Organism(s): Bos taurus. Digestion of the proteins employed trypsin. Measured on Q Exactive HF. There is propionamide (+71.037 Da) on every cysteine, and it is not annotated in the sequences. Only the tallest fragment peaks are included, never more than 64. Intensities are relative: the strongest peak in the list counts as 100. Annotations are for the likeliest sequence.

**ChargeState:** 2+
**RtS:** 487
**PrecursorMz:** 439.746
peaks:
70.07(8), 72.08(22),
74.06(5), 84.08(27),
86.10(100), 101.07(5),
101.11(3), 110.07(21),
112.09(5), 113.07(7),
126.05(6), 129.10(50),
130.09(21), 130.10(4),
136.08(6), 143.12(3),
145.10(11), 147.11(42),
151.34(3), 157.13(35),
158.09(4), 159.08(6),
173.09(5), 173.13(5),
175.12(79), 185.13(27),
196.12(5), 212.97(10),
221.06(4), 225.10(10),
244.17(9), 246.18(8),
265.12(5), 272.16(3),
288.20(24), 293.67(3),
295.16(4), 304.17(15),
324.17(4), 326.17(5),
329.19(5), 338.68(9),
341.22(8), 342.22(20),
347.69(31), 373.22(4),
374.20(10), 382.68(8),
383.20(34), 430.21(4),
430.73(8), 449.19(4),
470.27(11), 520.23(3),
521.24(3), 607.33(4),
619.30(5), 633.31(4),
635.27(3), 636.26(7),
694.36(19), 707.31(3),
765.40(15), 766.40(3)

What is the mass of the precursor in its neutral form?
Mass (neutral) 877.477 Da, computed as (m/z − 1.00728) × 2.

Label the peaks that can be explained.
ion	m/z
immonium L/I	86.10
y1-H2O	129.10
y1	147.11
a2	157.13
y7++	383.20
y6++	347.69
b2	185.13
immonium K-NH3	84.08
immonium V	72.08
y1-NH3	130.09
immonium H	110.07
y6	694.36
y5++	304.17
y7	765.40
y4	470.27
int(SH)	225.10
y7-H2O++	374.20
a3	244.17
y6-H2O++	338.68
y2	246.18
int(AS)	159.08
b6	633.31
int(SHSH)	449.19
y5-H2O++	295.16
int(SHV)	324.17
y5	607.33
immonium K	101.11
b3	272.16

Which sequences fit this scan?
  IASHSHVK: 99%

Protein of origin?
RuvB-like helicase (RUVBL1, A0AAA9S0V6), residues 15 to 22.

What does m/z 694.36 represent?
m/z 694.36 corresponds to y6, i.e. the last 6 residues (SHSHVK), charge 1+.

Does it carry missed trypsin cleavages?
Zero.